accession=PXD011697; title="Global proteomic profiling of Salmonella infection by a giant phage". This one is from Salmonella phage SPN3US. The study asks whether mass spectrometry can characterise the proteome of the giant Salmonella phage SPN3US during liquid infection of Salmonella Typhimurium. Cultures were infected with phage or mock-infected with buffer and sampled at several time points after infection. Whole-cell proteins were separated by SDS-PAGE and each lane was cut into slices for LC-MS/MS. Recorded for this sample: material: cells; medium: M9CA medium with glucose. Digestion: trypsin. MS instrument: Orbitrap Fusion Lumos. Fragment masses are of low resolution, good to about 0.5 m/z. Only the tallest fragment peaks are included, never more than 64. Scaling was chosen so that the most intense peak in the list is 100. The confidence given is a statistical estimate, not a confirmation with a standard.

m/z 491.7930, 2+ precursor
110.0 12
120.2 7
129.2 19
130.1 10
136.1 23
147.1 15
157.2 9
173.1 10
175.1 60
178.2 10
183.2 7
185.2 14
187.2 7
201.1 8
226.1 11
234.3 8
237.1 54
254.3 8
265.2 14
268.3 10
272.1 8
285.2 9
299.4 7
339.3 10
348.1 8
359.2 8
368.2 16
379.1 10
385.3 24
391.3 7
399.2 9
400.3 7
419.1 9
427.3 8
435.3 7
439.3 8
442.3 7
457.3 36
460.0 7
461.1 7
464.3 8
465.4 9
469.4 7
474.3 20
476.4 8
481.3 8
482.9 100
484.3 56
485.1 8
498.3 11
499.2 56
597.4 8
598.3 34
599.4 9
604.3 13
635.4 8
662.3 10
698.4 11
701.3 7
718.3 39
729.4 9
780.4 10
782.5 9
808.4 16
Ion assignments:
175.1 → y1
385.3 → y3
484.3 → y4
599.4 → y5
698.4 → y6
285.2 → b2
499.2 → b4
598.3 → b5
348.1 → b6^2
808.4 → b7
368.2 → y3-17
481.3 → b4-18
780.4 → a7
482.9 → precursor-18^2
485.1 → y4 iso1
Best candidate: QRVDVPIR, 0.99
Mods: none; Chemical formula: C42H75N15O12; Monoisotopic mass: 981.5720 Da; Bond coverage: 6 of 7; Protein: Putative DNA-directed RNA polymerase beta subunit 5 (SPN3US_0241, G5DEY4); Residues: 536-543; Taxon: Salmonella phage; Neutral mass: 981.571 Da; Order taken from the database: Q1-R2